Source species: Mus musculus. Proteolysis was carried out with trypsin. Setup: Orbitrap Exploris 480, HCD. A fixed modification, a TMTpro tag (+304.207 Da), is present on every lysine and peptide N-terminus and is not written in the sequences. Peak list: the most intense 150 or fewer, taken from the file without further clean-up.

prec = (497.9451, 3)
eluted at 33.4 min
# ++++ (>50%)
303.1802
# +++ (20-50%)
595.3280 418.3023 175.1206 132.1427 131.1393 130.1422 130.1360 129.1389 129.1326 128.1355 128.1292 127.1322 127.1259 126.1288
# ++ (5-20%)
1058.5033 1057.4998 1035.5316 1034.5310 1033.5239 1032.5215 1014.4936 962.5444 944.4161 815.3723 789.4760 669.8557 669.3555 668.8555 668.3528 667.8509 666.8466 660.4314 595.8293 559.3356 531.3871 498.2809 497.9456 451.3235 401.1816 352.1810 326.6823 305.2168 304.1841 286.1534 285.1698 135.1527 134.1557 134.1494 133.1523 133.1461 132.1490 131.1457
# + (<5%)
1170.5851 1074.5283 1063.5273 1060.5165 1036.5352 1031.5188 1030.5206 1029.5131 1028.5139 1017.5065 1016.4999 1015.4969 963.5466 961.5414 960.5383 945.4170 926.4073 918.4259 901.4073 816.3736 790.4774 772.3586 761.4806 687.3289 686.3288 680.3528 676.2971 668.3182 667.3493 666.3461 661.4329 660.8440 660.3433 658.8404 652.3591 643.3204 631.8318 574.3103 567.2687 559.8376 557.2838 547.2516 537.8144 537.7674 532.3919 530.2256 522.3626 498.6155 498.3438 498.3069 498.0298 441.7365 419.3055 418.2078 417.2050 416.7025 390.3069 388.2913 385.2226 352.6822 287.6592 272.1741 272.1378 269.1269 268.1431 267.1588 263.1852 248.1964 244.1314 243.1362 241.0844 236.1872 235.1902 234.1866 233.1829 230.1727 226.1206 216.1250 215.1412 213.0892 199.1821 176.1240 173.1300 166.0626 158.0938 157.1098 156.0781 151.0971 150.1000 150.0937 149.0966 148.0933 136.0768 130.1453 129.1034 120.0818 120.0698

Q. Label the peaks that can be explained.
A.
reporter: 126.1288
reporter: 127.1259
reporter: 127.1322
reporter: 128.1292
reporter: 128.1355
reporter: 129.1326
reporter: 129.1389
reporter: 130.1360
reporter: 130.1422
reporter: 130.1453
reporter: 131.1393
reporter: 131.1457
reporter: 132.1427
reporter: 132.1490
reporter: 133.1461
reporter: 133.1523
reporter: 134.1494
reporter: 134.1557
reporter: 135.1527
y1-H2O: 157.1098
y1-NH3: 158.0938
y1: 175.1206
y1 isotope: 176.1240
internal LE-CO: 215.1412
internal LE: 243.1362
internal RD: 272.1378
y2-H2O: 285.1698
y2-NH3: 286.1534
y4++: 287.6592
y2: 303.1802
y2 isotope: 304.1841
tag ion: 305.2168
y5++: 352.1810
y5++ isotope: 352.6822
a1: 390.3069
y3-NH3: 401.1816
y6++: 416.7025
y6++ isotope: 417.2050
y3: 418.2078
b1: 418.3023
b1 isotope: 419.3055
parent+++: 497.9456
parent+++ isotope: 498.2809
parent+++ 2nd isotope: 498.6155
internal EERD: 530.2256
b2: 531.3871
b2 isotope: 532.3919
y8++: 537.7674
b6++: 537.8144
y4-NH3: 557.2838
y4: 574.3103
b7++: 595.3280
b7++ isotope: 595.8293
b3: 660.4314
b3 isotope: 661.4329
y5-NH3: 686.3288
y5-NH3 isotope: 687.3289
a4: 761.4806
b4: 789.4760
b4 isotope: 790.4774
y6-NH3: 815.3723
y6-NH3 isotope: 816.3736
y7-NH3: 944.4161
y7-NH3 isotope: 945.4170
y8-NH3: 1057.4998
y8-NH3 isotope: 1058.5033
y8: 1074.5283

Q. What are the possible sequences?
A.
1. LLEEERDQR | near certain

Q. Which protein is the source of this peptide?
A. Golgb1 protein (Golgb1, B2RWW2), residues 3135 to 3143.

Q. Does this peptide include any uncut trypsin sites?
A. 1, on the C-terminal side of R6.